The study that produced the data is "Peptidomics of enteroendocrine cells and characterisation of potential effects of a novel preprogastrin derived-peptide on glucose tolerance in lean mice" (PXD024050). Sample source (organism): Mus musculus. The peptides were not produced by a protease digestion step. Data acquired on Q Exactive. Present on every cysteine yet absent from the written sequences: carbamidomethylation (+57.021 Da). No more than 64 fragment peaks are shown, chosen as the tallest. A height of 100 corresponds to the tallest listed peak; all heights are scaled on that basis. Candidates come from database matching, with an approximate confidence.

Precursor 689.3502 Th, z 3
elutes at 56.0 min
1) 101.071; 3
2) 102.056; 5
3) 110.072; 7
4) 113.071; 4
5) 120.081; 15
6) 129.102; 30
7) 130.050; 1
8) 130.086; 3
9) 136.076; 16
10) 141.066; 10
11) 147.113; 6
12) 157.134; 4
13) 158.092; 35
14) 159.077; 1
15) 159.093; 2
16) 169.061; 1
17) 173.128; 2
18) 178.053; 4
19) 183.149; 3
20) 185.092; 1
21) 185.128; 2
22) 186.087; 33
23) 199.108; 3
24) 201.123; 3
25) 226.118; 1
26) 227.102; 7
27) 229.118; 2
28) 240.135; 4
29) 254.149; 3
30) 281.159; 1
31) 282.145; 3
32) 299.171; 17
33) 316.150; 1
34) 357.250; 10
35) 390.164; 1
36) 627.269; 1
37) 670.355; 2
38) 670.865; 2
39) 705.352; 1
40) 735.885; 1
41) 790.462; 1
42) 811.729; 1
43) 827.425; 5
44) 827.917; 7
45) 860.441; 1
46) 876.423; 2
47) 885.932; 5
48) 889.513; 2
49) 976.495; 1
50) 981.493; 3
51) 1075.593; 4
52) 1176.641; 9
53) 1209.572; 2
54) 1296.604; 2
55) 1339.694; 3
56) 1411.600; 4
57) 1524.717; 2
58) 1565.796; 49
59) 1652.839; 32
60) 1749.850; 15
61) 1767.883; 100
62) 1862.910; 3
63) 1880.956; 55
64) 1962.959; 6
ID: NAIDSPEYTWVRYNPLK (confidence 0.99)
Modifications: none | Molecular formula: C95H140N24O28 | Theoretical neutral mass: 2065.0269 Da | Precursor mass error: +0.9 ppm | Intensity explained: 82% | Cleavages seen: 12 of 16 | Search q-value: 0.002 | Source protein: Gastrokine-2 (Gkn2, Q9CQS6) | Organism: Mus musculus
Annotated peaks: Imm-E = 102.056; y1-H2O = 129.102; y1-NH3 = 130.086; Imm-Y = 136.076; y1 = 147.113; int(AI-CO) = 157.134; a2 = 158.092; Imm-W = 159.093; b2-NH3 = 169.061; int(SP) = 185.092; int(AI) = 185.128; b2 = 186.087; int(PE-CO) = 199.108; int(ID-CO) = 201.123; int(PE) = 227.102; int(ID) = 229.118; b3-H2O = 281.159; b3-NH3 = 282.145; b3 = 299.171; int(IDS) = 316.150; y3 = 357.250; int(PEY) = 390.164; y10++ = 670.355; y6 = 790.462; y7 = 889.513; y16++ = 976.495; y8 = 1075.593; y9 = 1176.641; y10 = 1339.694; y12 = 1565.796; y13 = 1652.839; y14-H2O = 1749.850; y14 = 1767.883; y15-H2O = 1862.910; y15 = 1880.956